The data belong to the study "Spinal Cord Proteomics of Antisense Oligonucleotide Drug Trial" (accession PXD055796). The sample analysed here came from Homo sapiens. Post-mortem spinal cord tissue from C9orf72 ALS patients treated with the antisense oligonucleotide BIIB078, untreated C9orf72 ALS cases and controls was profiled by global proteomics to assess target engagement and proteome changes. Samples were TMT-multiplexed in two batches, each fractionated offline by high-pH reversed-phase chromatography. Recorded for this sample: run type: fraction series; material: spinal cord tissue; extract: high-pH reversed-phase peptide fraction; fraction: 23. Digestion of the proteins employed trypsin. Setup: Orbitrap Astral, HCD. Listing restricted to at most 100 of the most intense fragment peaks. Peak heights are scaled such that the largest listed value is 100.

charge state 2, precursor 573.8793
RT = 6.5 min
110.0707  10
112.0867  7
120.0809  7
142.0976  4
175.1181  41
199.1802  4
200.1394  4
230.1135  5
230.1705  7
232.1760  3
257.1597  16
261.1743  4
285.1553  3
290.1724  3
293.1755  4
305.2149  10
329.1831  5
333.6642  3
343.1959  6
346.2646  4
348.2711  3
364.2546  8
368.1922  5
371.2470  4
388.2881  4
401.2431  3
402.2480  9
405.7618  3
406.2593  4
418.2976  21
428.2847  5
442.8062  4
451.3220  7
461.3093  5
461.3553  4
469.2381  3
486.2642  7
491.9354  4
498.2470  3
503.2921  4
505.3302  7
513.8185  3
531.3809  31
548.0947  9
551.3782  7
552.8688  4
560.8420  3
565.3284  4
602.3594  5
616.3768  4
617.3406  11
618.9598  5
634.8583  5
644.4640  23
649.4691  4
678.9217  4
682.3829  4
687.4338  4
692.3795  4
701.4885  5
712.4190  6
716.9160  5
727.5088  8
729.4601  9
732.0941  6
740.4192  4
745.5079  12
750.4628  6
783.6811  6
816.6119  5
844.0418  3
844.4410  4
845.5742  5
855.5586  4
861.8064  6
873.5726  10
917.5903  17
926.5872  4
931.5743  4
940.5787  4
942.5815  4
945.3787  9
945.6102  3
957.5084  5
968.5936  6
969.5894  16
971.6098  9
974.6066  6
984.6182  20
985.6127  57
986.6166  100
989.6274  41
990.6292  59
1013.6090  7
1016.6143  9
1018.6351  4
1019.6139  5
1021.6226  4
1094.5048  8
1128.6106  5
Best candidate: [TMTpro]-LIITQVR
Estimated confidence: likely, 75%
Next best: [TMTpro]-LLLTQVR, long shot, 25%
Explained peaks for the first candidate:
112.0867 → Imm-R-NH3
175.1181 → y1
257.1597 → y2-NH3
305.2149 → intact tag
329.1831 → internal TQV
343.1959 → internal ITQ
402.2480 → y3
418.2976 → b1
486.2642 → y4-NH3
503.2921 → y4
531.3809 → b2
616.3768 → y5
644.4640 → b3
727.5088 → b4-H2O
729.4601 → y6
745.5079 → b4
845.5742 → a5
855.5586 → b5-H2O
873.5726 → b5